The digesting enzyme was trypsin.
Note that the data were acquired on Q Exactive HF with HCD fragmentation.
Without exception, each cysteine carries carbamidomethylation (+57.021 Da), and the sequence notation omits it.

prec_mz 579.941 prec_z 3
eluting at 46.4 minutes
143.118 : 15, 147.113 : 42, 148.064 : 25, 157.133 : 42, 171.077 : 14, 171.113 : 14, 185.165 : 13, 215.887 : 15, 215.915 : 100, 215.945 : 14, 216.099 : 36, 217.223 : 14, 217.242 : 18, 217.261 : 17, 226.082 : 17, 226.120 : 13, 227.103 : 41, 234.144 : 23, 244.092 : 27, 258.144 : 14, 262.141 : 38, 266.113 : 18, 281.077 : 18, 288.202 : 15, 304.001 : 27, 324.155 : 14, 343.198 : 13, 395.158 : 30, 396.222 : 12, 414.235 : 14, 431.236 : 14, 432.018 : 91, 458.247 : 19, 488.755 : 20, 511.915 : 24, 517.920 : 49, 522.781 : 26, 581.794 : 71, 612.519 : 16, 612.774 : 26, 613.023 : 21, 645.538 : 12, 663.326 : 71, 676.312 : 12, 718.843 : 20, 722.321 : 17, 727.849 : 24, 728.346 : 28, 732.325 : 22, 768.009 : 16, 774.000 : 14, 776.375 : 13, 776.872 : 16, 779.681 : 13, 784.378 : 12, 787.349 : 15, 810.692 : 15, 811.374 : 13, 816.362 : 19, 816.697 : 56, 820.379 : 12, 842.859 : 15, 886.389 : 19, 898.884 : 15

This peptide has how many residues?
Residues: 14.

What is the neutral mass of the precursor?
1736.801 Da, the result of (m/z minus 1.00728) times 3.

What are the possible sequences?
#1 EGPEYWDRETQISK	high, 99%

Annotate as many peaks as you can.
147.113,y1
234.144,y2
266.113,b3-H2O
343.198,internal TQI
395.158,b4-H2O
488.755,y8²⁺
517.920,y12³⁺
581.794,y9²⁺
663.326,y10²⁺
718.843,y11-H2O²⁺
727.849,y11²⁺
728.346,y11²⁺ isotope
776.375,y12²⁺
776.872,y12²⁺ isotope
787.349,b13-H2O²⁺